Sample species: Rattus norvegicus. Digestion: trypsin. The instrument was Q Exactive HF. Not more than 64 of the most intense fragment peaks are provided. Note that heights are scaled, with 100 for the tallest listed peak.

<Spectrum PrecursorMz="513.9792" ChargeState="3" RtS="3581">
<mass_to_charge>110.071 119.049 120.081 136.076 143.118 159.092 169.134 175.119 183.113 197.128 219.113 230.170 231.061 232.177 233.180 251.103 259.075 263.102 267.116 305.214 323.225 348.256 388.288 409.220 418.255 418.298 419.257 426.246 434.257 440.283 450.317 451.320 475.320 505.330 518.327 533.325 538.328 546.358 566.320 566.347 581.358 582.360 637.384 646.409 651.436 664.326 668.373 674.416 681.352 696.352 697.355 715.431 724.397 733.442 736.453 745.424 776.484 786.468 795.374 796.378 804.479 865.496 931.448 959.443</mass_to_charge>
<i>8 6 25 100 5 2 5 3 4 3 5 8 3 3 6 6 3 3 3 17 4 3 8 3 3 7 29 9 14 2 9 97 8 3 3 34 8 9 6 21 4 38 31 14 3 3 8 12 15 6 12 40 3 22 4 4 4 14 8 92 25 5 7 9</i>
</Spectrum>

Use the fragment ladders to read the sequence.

Charge 3+ and m/z 513.9792 put the neutral mass of the precursor at 1538.916 Da.

Stepping through the y ions from the C-terminus, beginning from water plus a proton (19.018):
y1 451.320: +432.302 = K(+304.21)
y2 566.347: +115.027 = D
y3 637.384: +71.037 = A
y4 736.453: +99.069 = V
Between the last y ion and the whole peptide (MH+): 803.47 = a gap (residues unknown)

b ladder, starting at 1.007 for a proton, read from the N-terminus:
b1 434.257: +433.250 = E with the terminal +304.21
b2 533.325: +99.068 = V
b3 646.409: +113.084 = L/I
b4 733.442: +87.033 = S
b5 804.479: +71.037 = A

It matches (+304.21)-EVISAVADK(+304.21), which is 1538.917 Da by calculation. The masses do not tell L from I, so that choice is not read from the ladders.

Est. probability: 99%
Interpreted peaks: intact tag (305.214), b_1 (434.257), y_1 (451.320), a_2 (505.330), b_2 (533.325), y_2 (566.347), y_3 (637.384), b_3 (646.409), b_4-H2O (715.431), b_4 (733.442), y_4 (736.453), a_5 (776.484), b_5-H2O (786.468), b_5 (804.479)
Probably co-isolated: (+304.21)-NFDDYMK(+304.21) (3+, m/z 514.27): y_2 (582.360), b_3 (681.352), y_3 (745.424), b_4 (796.378), b_5 (959.443)